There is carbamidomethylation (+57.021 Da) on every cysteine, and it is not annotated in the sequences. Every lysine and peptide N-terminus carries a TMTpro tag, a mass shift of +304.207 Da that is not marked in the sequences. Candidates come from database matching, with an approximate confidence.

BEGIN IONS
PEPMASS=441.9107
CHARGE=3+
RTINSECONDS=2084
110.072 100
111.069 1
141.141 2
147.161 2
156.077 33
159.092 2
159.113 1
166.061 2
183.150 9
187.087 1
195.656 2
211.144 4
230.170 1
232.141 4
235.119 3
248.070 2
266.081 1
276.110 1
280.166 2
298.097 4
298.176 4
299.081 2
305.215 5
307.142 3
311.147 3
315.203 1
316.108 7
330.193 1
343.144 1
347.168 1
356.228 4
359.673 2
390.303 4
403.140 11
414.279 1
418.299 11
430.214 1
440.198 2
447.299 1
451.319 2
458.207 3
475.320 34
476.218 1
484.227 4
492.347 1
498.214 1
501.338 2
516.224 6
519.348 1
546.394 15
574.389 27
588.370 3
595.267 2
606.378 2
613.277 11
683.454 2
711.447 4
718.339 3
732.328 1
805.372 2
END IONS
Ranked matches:
  LGVHPLSCH, probability 99%
Chemical formula: C52[13C]7H95N15[15N]2O15S
Mass error: +1.0 ppm
Explained intensity: 84%
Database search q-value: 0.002
From protein: L-lactate dehydrogenase A chain (LDHA, P00338)
Observed mass: 1322.710 Da
Annotated peaks: immonium H (110.072), b2 (475.320), y1 (156.077), b3 (574.389), a3 (546.394), y3 (403.140), b1 (418.299), y5 (613.277), internal PL-CO (183.150), y2 (316.108), y4 (516.224), tag ion (305.215), internal PL (211.144), internal PLS (298.176), b4 (711.447), y2-H2O (298.097), a1 (390.303), b4 2+ (356.228), y5 2+ (307.142), internal PLSC (458.207), internal HP (235.119), a4 (683.454), internal SC (248.070), y5-H2O (595.267), internal PLS-H2O (280.166), y4-H2O (498.214), y6-H2O (732.328)

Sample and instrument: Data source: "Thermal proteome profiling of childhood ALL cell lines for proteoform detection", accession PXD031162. This one is from Homo sapiens. Thermal proteome profiling of 20 childhood B cell precursor acute lymphoblastic leukemia cell lines was used to detect functional proteoform groups from peptide melting curves and to link proteoform thermal stability to drug sensitivity. Each TMTpro 16-plex set combines eight heating temperatures (41–63 °C) of two cell lines and was deeply fractionated by HiRIEF before LC-MS/MS. Conditions of this sample: material: cells; health: childhood B cell precursor acute lymphoblastic leukemia; extract: soluble protein after heat treatment; fraction: 55. Digestion was done with trypsin. Spectra from Q Exactive HF, fragmentation method HCD.